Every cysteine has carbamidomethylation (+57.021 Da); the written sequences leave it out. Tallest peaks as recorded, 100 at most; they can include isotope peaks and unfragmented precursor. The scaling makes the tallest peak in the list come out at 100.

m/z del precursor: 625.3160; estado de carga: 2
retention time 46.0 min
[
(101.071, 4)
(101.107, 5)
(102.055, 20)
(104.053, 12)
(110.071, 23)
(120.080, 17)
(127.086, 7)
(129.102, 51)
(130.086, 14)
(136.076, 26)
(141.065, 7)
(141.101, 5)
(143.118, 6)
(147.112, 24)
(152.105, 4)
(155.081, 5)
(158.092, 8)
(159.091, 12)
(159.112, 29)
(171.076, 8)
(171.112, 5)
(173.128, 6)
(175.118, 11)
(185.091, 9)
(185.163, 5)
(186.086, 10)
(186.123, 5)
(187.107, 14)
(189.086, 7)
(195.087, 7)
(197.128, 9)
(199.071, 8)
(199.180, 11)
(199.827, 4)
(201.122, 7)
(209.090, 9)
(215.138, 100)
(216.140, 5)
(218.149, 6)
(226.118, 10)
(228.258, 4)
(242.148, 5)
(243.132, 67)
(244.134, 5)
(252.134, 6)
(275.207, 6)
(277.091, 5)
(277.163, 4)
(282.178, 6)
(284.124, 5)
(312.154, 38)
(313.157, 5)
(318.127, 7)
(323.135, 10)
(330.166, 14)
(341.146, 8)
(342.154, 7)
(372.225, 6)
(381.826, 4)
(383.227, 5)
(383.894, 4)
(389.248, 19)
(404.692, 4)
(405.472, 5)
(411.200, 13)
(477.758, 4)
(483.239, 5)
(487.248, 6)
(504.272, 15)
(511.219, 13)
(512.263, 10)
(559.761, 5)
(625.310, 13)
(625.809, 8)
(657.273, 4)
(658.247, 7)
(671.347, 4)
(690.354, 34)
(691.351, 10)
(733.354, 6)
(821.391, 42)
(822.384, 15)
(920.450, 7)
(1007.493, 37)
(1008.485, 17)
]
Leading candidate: LESVMWDNKK (99%)
PTMs: none | Calculated monoisotopic mass: 1248.6173 Da | Precursor error: +0.2 ppm | Backbone bonds with an ion: 8 of 9 | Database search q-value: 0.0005 | Residues whose order the peaks leave open: L1-E2
Interpreted peaks: 101.107: K immonium, 102.055: E immonium, 104.053: M immonium, 129.102: y1-H2O, 130.086: y1-NH3, 147.112: y1, 159.091: W immonium, 159.112: internal SV-CO, 187.107: internal SV, 215.138: a2, 216.140: a2 M+1, 243.132: b2, 244.134: b2 M+1, 275.207: y2, 312.154: b3-H2O, 313.157: b3-H2O M+1, 318.127: internal MW, 330.166: b3, 372.225: y3-NH3, 389.248: y3, 411.200: y6++, 487.248: y4-NH3, 504.272: y4, 559.761: y9-H2O++, 625.310: p++, 625.809: p++ M+1, 690.354: y5, 691.351: y5 M+1, 821.391: y6, 920.450: y7, 1007.493: y8

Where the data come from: The peptides result from digestion with trypsin. MS/MS on Q Exactive, fragmentation by HCD.